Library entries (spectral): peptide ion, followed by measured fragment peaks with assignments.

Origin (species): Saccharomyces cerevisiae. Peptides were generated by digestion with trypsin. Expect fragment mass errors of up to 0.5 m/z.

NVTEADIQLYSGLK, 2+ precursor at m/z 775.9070
m/z = 230.15; ab = 175
m/z = 231.14; ab = 621
m/z = 232.14; ab = 639
m/z = 232.17; ab = 433
m/z = 242.13; ab = 284
m/z = 242.23; ab = 154; assignment = y2-H2O
m/z = 246.23; ab = 180
m/z = 253.17; ab = 185
m/z = 256.17; ab = 201
m/z = 281.15; ab = 190
m/z = 296.19; ab = 188
m/z = 297.20; ab = 397; assignment = b3-H2O
m/z = 298.15; ab = 206
m/z = 315.17; ab = 334; assignment = b3
m/z = 315.21; ab = 235
m/z = 315.21; ab = 303
m/z = 317.26; ab = 224; assignment = y3
m/z = 330.20; ab = 193
m/z = 357.22; ab = 143
m/z = 358.24; ab = 193
m/z = 369.18; ab = 156
m/z = 398.24; ab = 214
m/z = 404.30; ab = 211; assignment = y4
m/z = 406.30; ab = 198
m/z = 411.23; ab = 146
m/z = 416.22; ab = 214; assignment = a4
m/z = 417.20; ab = 441
m/z = 426.24; ab = 999; assignment = b4-H2O
m/z = 429.24; ab = 279
m/z = 439.30; ab = 415
m/z = 444.26; ab = 177; assignment = b4
m/z = 445.26; ab = 143
m/z = 456.26; ab = 133
m/z = 457.29; ab = 172
m/z = 476.27; ab = 253
m/z = 477.28; ab = 167
m/z = 481.24; ab = 188
m/z = 482.26; ab = 490
m/z = 489.27; ab = 201
m/z = 515.29; ab = 991; assignment = b5
m/z = 515.33; ab = 177
m/z = 526.25; ab = 227
m/z = 530.28; ab = 323
m/z = 542.30; ab = 167
m/z = 554.25; ab = 175
m/z = 554.35; ab = 167; assignment = y10++
m/z = 567.35; ab = 423; assignment = y5
m/z = 568.35; ab = 363
m/z = 596.28; ab = 167
m/z = 598.82; ab = 263
m/z = 614.29; ab = 209
m/z = 614.38; ab = 154
m/z = 628.34; ab = 284
m/z = 629.85; ab = 167
m/z = 630.29; ab = 193; assignment = b6
m/z = 630.64; ab = 224
m/z = 631.31; ab = 386
m/z = 635.38; ab = 201
m/z = 646.36; ab = 399
m/z = 660.88; ab = 357
m/z = 661.39; ab = 256
m/z = 662.86; ab = 216
m/z = 668.39; ab = 378
m/z = 669.39; ab = 691; assignment = y12++
m/z = 669.89; ab = 167
m/z = 670.39; ab = 216
m/z = 680.44; ab = 754; assignment = y6
m/z = 697.38; ab = 130
m/z = 701.90; ab = 151
m/z = 702.92; ab = 198
m/z = 707.33; ab = 154
m/z = 710.92; ab = 250
m/z = 719.92; ab = 248
m/z = 727.37; ab = 211
m/z = 744.40; ab = 237
m/z = 752.94; ab = 292
m/z = 758.91; ab = 235
m/z = 761.71; ab = 219
m/z = 766.36; ab = 201
m/z = 767.39; ab = 125
m/z = 767.42; ab = 188
m/z = 767.90; ab = 172
m/z = 772.12; ab = 243
m/z = 777.96; ab = 136
m/z = 778.46; ab = 224
m/z = 781.48; ab = 290
m/z = 808.49; ab = 352; assignment = y7
m/z = 904.48; ab = 177
m/z = 929.46; ab = 219
m/z = 932.55; ab = 141
m/z = 978.11; ab = 263
m/z = 1016.52; ab = 232
m/z = 1025.60; ab = 193
m/z = 1034.53; ab = 141
m/z = 1036.60; ab = 136; assignment = y9
m/z = 1107.65; ab = 162; assignment = y10
m/z = 1108.64; ab = 211
m/z = 1224.05; ab = 141
m/z = 1236.69; ab = 141; assignment = y11
m/z = 1338.73; ab = 219
How sure: 99%

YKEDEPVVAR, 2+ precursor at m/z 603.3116
m/z = 246.20; ab = 57; assignment = y2
m/z = 247.19; ab = 41
m/z = 272.60; ab = 25
m/z = 275.18; ab = 105; assignment = b2-NH3
m/z = 285.20; ab = 36
m/z = 292.17; ab = 37
m/z = 292.21; ab = 498; assignment = b2
m/z = 296.23; ab = 26
m/z = 316.16; ab = 26
m/z = 328.24; ab = 50; assignment = y3-NH3
m/z = 345.27; ab = 26; assignment = y3
m/z = 356.19; ab = 25
m/z = 359.24; ab = 31
m/z = 372.20; ab = 40
m/z = 373.22; ab = 84
m/z = 374.18; ab = 35
m/z = 381.24; ab = 38
m/z = 383.69; ab = 55
m/z = 394.26; ab = 31
m/z = 402.20; ab = 45
m/z = 403.24; ab = 34
m/z = 421.25; ab = 251; assignment = b3
m/z = 422.26; ab = 74; assignment = b3 M+1
m/z = 427.26; ab = 53; assignment = y4-NH3
m/z = 427.31; ab = 35
m/z = 429.31; ab = 31
m/z = 457.53; ab = 35
m/z = 466.23; ab = 32
m/z = 481.36; ab = 25
m/z = 488.76; ab = 28
m/z = 489.28; ab = 24
m/z = 502.25; ab = 84
m/z = 503.81; ab = 33
m/z = 504.31; ab = 37
m/z = 513.32; ab = 34
m/z = 520.15; ab = 26
m/z = 521.80; ab = 26
m/z = 521.82; ab = 934; assignment = y9++
m/z = 522.29; ab = 27
m/z = 522.32; ab = 516
m/z = 522.82; ab = 45
m/z = 523.37; ab = 35
m/z = 526.82; ab = 62
m/z = 532.26; ab = 32
m/z = 536.27; ab = 272; assignment = b4
m/z = 537.28; ab = 38; assignment = b4 M+1
m/z = 538.28; ab = 31
m/z = 541.35; ab = 25
m/z = 541.38; ab = 908; assignment = y5
m/z = 542.39; ab = 270; assignment = y5 M+1
m/z = 543.80; ab = 28
m/z = 544.90; ab = 28
m/z = 545.29; ab = 50
m/z = 551.30; ab = 58
m/z = 555.76; ab = 33
m/z = 566.29; ab = 29
m/z = 566.81; ab = 30
m/z = 570.28; ab = 47
m/z = 580.84; ab = 57
m/z = 582.33; ab = 31
m/z = 585.33; ab = 24
m/z = 585.83; ab = 53
m/z = 586.33; ab = 57
m/z = 588.29; ab = 25
m/z = 593.83; ab = 30
m/z = 594.33; ab = 47
m/z = 594.35; ab = 138; assignment = parent-H2O++
m/z = 594.82; ab = 30
m/z = 594.84; ab = 25
m/z = 594.86; ab = 36
m/z = 595.34; ab = 77
m/z = 595.82; ab = 35
m/z = 595.84; ab = 25
m/z = 596.80; ab = 25
m/z = 605.36; ab = 59
m/z = 605.40; ab = 34
m/z = 607.32; ab = 25
m/z = 637.33; ab = 57
m/z = 638.33; ab = 67
m/z = 653.39; ab = 36; assignment = y6-NH3
m/z = 665.32; ab = 152; assignment = b5
m/z = 666.32; ab = 47; assignment = b5 M+1
m/z = 670.43; ab = 353; assignment = y6
m/z = 671.43; ab = 136; assignment = y6 M+1
m/z = 687.41; ab = 29
m/z = 701.23; ab = 24
m/z = 762.36; ab = 39; assignment = b6
m/z = 785.45; ab = 656; assignment = y7
m/z = 786.41; ab = 33; assignment = y7 M+1
m/z = 786.44; ab = 31
m/z = 786.45; ab = 124
m/z = 787.46; ab = 72
m/z = 821.40; ab = 28
m/z = 833.44; ab = 36
m/z = 861.43; ab = 93; assignment = b7
m/z = 896.49; ab = 27; assignment = y8-H2O
m/z = 897.48; ab = 32; assignment = y8-NH3
m/z = 914.49; ab = 999; assignment = y8
m/z = 915.49; ab = 473; assignment = y8 M+1
m/z = 916.50; ab = 120
How sure: 99%

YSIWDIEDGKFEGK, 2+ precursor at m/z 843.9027
m/z = 218.19; ab = 263
m/z = 223.17; ab = 138; assignment = a2
m/z = 252.15; ab = 154
m/z = 315.22; ab = 380; assignment = y3-H2O
m/z = 324.23; ab = 209
m/z = 331.19; ab = 210
m/z = 333.22; ab = 177; assignment = y3
m/z = 334.18; ab = 144
m/z = 336.23; ab = 121; assignment = a3
m/z = 346.21; ab = 191
m/z = 346.22; ab = 396; assignment = b3-H2O
m/z = 350.17; ab = 135
m/z = 364.23; ab = 235; assignment = b3
m/z = 398.03; ab = 126
m/z = 398.18; ab = 191
m/z = 399.27; ab = 154
m/z = 404.29; ab = 123
m/z = 427.25; ab = 158
m/z = 430.24; ab = 184
m/z = 433.25; ab = 124
m/z = 447.30; ab = 158
m/z = 457.25; ab = 188
m/z = 479.24; ab = 123
m/z = 480.28; ab = 405; assignment = y4
m/z = 481.28; ab = 444
m/z = 485.26; ab = 126
m/z = 501.29; ab = 128
m/z = 513.24; ab = 158
m/z = 514.28; ab = 142
m/z = 522.31; ab = 356; assignment = a4
m/z = 523.29; ab = 119
m/z = 532.29; ab = 247; assignment = b4-H2O
m/z = 539.29; ab = 163
m/z = 550.31; ab = 999; assignment = b4
m/z = 551.31; ab = 137; assignment = b4 M+1
m/z = 563.30; ab = 202
m/z = 574.33; ab = 151
m/z = 577.30; ab = 216
m/z = 591.76; ab = 137
m/z = 597.31; ab = 196
m/z = 600.29; ab = 126
m/z = 602.32; ab = 131
m/z = 612.34; ab = 146
m/z = 613.35; ab = 119
m/z = 616.31; ab = 130
m/z = 619.38; ab = 159
m/z = 624.28; ab = 130
m/z = 642.28; ab = 133
m/z = 646.33; ab = 159
m/z = 651.36; ab = 180
m/z = 653.84; ab = 167
m/z = 659.30; ab = 128
m/z = 661.95; ab = 140
m/z = 662.34; ab = 291
m/z = 662.35; ab = 710; assignment = y11++
m/z = 662.86; ab = 517
m/z = 664.90; ab = 182
m/z = 665.33; ab = 266
m/z = 665.40; ab = 524; assignment = y6
m/z = 666.33; ab = 492
m/z = 667.85; ab = 133
m/z = 688.32; ab = 149
m/z = 691.38; ab = 195
m/z = 718.90; ab = 810; assignment = y12++
m/z = 719.38; ab = 237
m/z = 719.40; ab = 475
m/z = 719.90; ab = 794
m/z = 720.39; ab = 146
m/z = 721.38; ab = 168
m/z = 760.41; ab = 294; assignment = b6-H2O
m/z = 762.91; ab = 513
m/z = 763.41; ab = 305; assignment = y7-NH3
m/z = 778.40; ab = 191; assignment = b6
m/z = 779.42; ab = 126
m/z = 780.43; ab = 696; assignment = y7
m/z = 781.36; ab = 168; assignment = y7 M+1
m/z = 781.40; ab = 126
m/z = 781.43; ab = 382
m/z = 795.91; ab = 130
m/z = 807.68; ab = 149
m/z = 814.41; ab = 151
m/z = 823.89; ab = 159
m/z = 834.93; ab = 126
m/z = 834.94; ab = 335; assignment = parent-H2O++
m/z = 835.43; ab = 450
m/z = 835.92; ab = 159
m/z = 835.94; ab = 119
m/z = 838.55; ab = 123
m/z = 845.95; ab = 245
m/z = 877.50; ab = 186
m/z = 909.47; ab = 226; assignment = y8
m/z = 910.47; ab = 536
m/z = 925.50; ab = 119
m/z = 1022.55; ab = 233; assignment = y9
m/z = 1023.55; ab = 196
m/z = 1035.54; ab = 130
m/z = 1137.59; ab = 177; assignment = y10
m/z = 1138.59; ab = 214
m/z = 1139.60; ab = 170
m/z = 1323.66; ab = 154; assignment = y11
How sure: 99%